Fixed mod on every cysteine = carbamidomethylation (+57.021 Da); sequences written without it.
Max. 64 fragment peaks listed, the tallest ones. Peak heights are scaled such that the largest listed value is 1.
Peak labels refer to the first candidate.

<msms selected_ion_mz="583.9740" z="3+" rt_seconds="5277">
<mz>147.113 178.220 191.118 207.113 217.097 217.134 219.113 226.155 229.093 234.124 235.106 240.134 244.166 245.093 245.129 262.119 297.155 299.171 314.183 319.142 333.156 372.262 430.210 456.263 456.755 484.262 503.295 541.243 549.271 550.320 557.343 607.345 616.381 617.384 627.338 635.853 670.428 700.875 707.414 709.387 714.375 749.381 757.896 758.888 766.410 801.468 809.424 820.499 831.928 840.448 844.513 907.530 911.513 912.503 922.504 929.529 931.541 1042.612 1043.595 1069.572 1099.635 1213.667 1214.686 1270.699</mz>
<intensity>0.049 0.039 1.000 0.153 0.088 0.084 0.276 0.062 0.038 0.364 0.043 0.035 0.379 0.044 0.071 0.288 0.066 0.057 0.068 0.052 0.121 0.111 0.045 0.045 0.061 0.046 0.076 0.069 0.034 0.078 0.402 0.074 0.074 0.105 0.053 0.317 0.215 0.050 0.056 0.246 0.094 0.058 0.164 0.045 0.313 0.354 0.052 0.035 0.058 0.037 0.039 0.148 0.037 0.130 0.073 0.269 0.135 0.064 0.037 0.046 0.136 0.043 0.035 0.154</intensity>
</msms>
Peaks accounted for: 191.12 a2, 557.34 y5, 244.17 y2, 234.12 int. FN-CO, 801.47 y7, 635.85 y12(2+), 766.41 y14(2+), 262.12 int. FN, 219.11 b2, 929.53 y8, 709.39 y13(2+), 670.43 y6, 757.90 y14-NH3(2+), 1270.70 y12, 1099.64 y10, 912.50 y8-NH3, 333.16 b3, 372.26 y3, 550.32 y10(2+), 607.35 y11(2+), 314.18 int. GQK, 1042.61 y9, 226.16 y2-H2O, 456.76 y8-NH3(2+), 299.17 int. GLQ, 627.34 y12-NH3(2+), 319.14 int. NFG, 700.88 y13-NH3(2+), 147.11 y1, 1213.67 y11, 229.09 int. GNG
Plausible peptides:
1. AFNFGNGLQMLGQKPK (0.99)
Modifications: none
Formula: C79H124N22O21S
Theoretical neutral mass: 1748.9032 Da
Precursor error: -1.7 ppm
Share of listed intensity explained: 74%
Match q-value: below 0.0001
Source protein: Fatty acid CoA ligase Acsl3 (ACSL3, O95573)
Location: 144-159
Organism: Homo sapiens

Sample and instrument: Species sampled: Homo sapiens. Sample details: material: retinal pigment epithelium, organelle-enriched fraction; clinical group: early AMD (Minnesota Grading System stage 2). Digestion protease: trypsin. Instrument = Orbitrap Fusion Lumos.